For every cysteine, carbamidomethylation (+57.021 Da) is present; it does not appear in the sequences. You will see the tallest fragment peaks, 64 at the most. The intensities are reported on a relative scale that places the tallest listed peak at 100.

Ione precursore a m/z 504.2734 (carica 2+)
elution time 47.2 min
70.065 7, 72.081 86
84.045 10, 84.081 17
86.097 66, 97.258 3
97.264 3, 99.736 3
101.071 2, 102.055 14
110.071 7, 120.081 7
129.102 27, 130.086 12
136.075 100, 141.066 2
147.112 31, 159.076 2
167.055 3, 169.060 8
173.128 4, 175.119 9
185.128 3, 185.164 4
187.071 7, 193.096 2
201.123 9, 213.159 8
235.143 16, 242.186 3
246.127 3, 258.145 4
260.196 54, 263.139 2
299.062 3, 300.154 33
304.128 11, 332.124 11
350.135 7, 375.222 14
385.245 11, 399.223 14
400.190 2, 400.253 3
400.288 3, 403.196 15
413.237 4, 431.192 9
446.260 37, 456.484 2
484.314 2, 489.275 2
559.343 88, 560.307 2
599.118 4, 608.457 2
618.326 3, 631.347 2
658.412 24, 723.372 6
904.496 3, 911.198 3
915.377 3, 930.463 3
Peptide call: EGYVLADIK (confidence 99%)
PTMs: none
Mass error: -1.3 ppm
Intensity explained: 82%
Bonds covered: 7 of 8
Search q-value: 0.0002
Stretches of unproven order: E1-G2
Annotation:
immonium V: 72.081
immonium E-H2O: 84.045
immonium K-NH3: 84.081
immonium L/I: 86.097
a1: 102.055
y1-H2O: 129.102
y1-NH3: 130.086
immonium Y: 136.075
y1: 147.112
a2: 159.076
b2-H2O: 169.060
int(LA): 185.128
int(VL-CO): 185.164
b2: 187.071
int(VL): 213.159
int(YV-CO): 235.143
y2-H2O: 242.186
y2: 260.196
int(YV): 263.139
int(LAD): 300.154
b3-H2O: 332.124
b3: 350.135
y3: 375.222
int(VLAD): 399.223
int(LADI): 413.237
b4-H2O: 431.192
y4: 446.260
y5: 559.343
y6: 658.412

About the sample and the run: Sample from Schistosoma mansoni. Experimental condition: material: esophageal fragment of adult worm; time: adult, 45 days after mouse infection. Protein digestion was performed with trypsin. Analysis was carried out on Q Exactive HF.